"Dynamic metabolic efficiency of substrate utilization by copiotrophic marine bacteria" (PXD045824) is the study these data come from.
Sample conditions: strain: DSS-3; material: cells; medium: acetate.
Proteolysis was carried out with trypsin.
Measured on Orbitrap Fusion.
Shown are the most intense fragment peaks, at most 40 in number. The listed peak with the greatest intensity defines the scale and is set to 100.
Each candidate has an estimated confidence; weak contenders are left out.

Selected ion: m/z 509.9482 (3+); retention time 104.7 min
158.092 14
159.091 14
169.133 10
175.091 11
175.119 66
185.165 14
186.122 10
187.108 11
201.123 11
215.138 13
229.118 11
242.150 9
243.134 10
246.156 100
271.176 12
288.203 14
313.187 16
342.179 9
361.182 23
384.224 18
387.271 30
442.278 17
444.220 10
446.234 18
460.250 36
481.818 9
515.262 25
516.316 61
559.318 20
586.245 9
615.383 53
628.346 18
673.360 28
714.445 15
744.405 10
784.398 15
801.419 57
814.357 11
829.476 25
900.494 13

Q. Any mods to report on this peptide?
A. No modification to report.

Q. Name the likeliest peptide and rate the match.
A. MAGALALVGANVVDAR (firm)

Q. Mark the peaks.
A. y1-NH3+ = 158.092; a2+ = 175.091; y1+ = 175.119; internal-GAL = 242.150; y2+ = 246.156; internal-NVV = 313.187; internal-VGAN = 342.179; y3+ = 361.182; internal-ANVV = 384.224; y4+ = 460.250; b6+ = 515.262; y5+ = 559.318; b7+ = 628.346; y6+ = 673.360; y7+ = 744.405; y8-NH3+ = 784.398; y8+ = 801.419; y9+ = 900.494

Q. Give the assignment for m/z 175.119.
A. m/z 175.119 = y1+; the last residue (R), charge 1+.

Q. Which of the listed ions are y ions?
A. y1, y2, y3, y4, y5, y6, y7, y8 and y9.

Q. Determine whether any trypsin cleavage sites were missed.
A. No missed cleavages.

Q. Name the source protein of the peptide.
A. Bifunctional uridylyltransferase/uridylyl-removing enzyme (glnD, Q5LWE5, Ruegeria pomeroyi), residues 734 to 749.